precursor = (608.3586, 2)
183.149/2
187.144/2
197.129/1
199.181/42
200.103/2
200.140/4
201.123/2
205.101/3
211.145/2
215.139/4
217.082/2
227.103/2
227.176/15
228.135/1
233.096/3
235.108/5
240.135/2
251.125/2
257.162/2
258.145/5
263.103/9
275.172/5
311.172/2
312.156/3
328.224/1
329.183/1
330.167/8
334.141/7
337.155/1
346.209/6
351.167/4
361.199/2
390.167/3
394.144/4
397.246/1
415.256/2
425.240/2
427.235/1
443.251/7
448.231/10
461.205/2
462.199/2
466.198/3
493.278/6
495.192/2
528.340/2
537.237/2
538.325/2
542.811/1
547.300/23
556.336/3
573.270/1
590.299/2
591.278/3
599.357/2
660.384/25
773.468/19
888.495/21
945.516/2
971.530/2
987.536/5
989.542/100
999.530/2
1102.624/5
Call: LITDLIVSWR
Confidence in the match: 0.99
Modified residues: none | Theoretical neutral mass: 1214.7023 Da | Matched intensity: 73% | Bonds covered: 8 of 9 | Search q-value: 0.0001 | Protein: Midasin (MDN1, Q12019) | Position in protein: 3370-3379 | Observed mass: 1214.703 Da
Annotation: 187.144 (int. IT-CO), 197.129 (int. IT-H2O), 199.181 (a2), 215.139 (int. IT), 217.082 (int. TD), 227.176 (b2), 312.156 (int. ITD-H2O), 328.224 (b3), 330.167 (int. ITD), 361.199 (y2), 415.256 (a4), 425.240 (b4-H2O), 443.251 (b4), 448.231 (y3), 528.340 (a5), 538.325 (b5-H2O), 542.811 (y9-H2O^2+), 547.300 (y4), 556.336 (b5), 599.357 (precursor-H2O^2+), 660.384 (y5), 773.468 (y6), 888.495 (y7), 971.530 (y8-H2O), 989.542 (y8), 1102.624 (y9)

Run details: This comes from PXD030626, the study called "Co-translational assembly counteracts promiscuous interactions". The biological material was derived from Saccharomyces cerevisiae. The study asks whether structural motifs in yeast nucleoporins drive co-translational assembly of nuclear pore subcomplexes. Quantitative mass spectrometry of StrepII-tagged Nsp1 pull-downs compared complex composition between Nup57 wild-type and Nup57 mutant strains (alpha-beta domain deletion and CCS1 chimeras with Nup82). Experimental condition: material: affinity pull-down eluate. The peptides come from proteins digested with trypsin. Measured on Orbitrap Fusion Lumos. Processing: isotope clusters collapsed and converted to charge 1; other peaks left as measured.